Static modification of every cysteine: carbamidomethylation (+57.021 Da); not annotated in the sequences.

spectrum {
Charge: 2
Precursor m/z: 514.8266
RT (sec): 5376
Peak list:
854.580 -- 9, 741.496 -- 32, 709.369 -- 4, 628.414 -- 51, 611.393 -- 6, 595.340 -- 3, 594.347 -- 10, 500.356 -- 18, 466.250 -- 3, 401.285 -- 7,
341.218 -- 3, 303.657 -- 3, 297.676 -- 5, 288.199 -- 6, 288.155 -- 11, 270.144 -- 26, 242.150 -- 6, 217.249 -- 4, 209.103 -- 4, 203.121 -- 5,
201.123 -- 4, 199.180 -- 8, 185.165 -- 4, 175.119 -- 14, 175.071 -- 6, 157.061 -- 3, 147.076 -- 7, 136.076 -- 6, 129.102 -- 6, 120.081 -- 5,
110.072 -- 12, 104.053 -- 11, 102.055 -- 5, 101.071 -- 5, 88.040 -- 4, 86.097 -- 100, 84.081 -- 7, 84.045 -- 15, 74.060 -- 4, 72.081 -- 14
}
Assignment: SSLIQVLLR
Est. probability: 99%
Modified residues: none
Formula: C46H85N13O13
Theoretical neutral mass: 1027.6390 Da
Intensity explained: 75%
Backbone bonds with an ion: 7 of 8
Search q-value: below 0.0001
Organism: Streptococcus mutans
Annotation: 72.081 is imm V | 84.045 is imm Q-NH3 | 86.097 is imm L/I | 101.071 is imm Q | 147.076 is a(2) | 157.061 is b(2)-H2O | 175.071 is b(2) | 175.119 is y(1) | 201.123 is internal SL | 242.150 is internal IQ | 270.144 is b(3)-H2O | 288.155 is b(3) | 288.199 is y(2) | 341.218 is internal IQV | 401.285 is y(3) | 500.356 is y(4) | 611.393 is y(5)-NH3 | 628.414 is y(5) | 741.496 is y(6) | 854.580 is y(7)

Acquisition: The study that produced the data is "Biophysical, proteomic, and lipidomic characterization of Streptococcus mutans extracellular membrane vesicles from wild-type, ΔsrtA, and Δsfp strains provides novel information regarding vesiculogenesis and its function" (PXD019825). Species sampled: Streptococcus mutans serotype C. Experimental condition: material: cytoplasmic membrane; medium: Terleckyj defined medium; genotype: wild type. Proteins were proteolysed with trypsin. The experiment used Q Exactive HF as its mass spectrometer.